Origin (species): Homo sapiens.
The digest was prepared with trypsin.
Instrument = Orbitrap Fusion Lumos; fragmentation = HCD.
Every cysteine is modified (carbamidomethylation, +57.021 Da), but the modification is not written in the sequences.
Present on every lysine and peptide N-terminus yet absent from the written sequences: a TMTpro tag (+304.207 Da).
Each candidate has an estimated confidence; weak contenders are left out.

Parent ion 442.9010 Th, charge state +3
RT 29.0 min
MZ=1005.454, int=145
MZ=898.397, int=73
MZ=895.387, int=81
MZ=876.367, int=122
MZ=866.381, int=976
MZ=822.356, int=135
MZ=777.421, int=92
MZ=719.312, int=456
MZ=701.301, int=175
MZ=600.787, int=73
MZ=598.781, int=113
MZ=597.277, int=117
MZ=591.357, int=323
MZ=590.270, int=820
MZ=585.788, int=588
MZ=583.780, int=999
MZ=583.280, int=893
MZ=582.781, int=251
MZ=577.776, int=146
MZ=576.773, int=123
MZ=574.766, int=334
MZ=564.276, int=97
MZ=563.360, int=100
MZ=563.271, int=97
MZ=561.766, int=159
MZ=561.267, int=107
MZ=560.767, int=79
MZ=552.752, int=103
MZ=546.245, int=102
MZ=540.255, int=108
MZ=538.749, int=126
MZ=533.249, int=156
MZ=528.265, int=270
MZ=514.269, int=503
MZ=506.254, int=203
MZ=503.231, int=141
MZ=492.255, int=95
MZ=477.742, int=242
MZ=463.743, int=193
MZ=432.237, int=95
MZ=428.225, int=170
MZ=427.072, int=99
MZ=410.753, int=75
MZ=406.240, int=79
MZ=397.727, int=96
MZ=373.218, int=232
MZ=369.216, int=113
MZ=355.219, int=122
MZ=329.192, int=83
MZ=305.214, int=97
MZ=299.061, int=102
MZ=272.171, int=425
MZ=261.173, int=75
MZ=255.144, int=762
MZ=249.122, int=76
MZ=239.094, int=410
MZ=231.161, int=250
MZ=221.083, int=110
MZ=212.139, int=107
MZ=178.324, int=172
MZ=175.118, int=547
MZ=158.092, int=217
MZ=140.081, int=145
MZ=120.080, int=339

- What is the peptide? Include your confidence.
  RFEGCTPR (prob. 99%)

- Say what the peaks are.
  120.08	imm F
158.09	y1-NH3
175.12	y1
231.16	b1++
255.14	y2-NH3
272.17	y2
305.21	cleaved tag
369.22	b3++
373.22	y3
397.73	b4++
477.74	b5++
528.27	b6++
533.25	y4
590.27	y5
591.36	b2-NH3
701.30	y6-H2O
719.31	y6
777.42	b4-NH3
866.38	y7

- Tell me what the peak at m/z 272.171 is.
  The peak at m/z 272.171 is y2: the last 2 residues (PR), charge 1+.

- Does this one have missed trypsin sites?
  Missed cleavages: 1; C-terminal to R1.

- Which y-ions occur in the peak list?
  y1, y2, y3, y4, y5, y6 and y7.

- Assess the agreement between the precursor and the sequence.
  The error is -1.7 ppm relative to the theoretical m/z of 442.9018.